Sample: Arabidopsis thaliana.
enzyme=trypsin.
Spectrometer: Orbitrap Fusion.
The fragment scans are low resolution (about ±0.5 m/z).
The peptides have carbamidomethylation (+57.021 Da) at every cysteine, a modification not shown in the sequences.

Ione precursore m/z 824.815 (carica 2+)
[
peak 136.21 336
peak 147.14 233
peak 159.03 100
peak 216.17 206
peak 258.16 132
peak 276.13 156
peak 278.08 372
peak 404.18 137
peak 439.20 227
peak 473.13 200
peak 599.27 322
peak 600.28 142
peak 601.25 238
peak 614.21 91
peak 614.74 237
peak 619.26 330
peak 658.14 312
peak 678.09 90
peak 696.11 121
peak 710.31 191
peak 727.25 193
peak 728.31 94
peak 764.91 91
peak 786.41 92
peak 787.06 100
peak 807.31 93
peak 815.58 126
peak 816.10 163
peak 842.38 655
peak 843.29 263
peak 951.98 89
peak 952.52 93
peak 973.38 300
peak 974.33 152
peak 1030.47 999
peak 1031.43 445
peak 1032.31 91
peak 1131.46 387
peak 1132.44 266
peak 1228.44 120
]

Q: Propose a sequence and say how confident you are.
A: (-17.03)-QEYNTGMDQCYEK
Conf.: 99%

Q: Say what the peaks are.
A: [(136.21, "immonium Y"), (147.14, "y1"), (258.16, "y2-H2O"), (276.13, "y2"), (404.18, "b3"), (439.20, "y3"), (599.27, "y4"), (600.28, "y4 iso1"), (601.25, "b5-H2O"), (619.26, "b5"), (710.31, "y5-NH3"), (727.25, "y5"), (728.31, "y5 iso1"), (807.31, "b7"), (816.10, "parent-H2O++"), (842.38, "y6"), (843.29, "y6 iso1"), (973.38, "y7"), (974.33, "y7 iso1"), (1030.47, "y8"), (1031.43, "y8 iso1"), (1131.46, "y9"), (1132.44, "y9 iso1"), (1228.44, "y10-NH3")]

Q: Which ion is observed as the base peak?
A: The ion y8 accounts for m/z 1030.47: the last 8 residues (GMDQCYEK), charge 1+.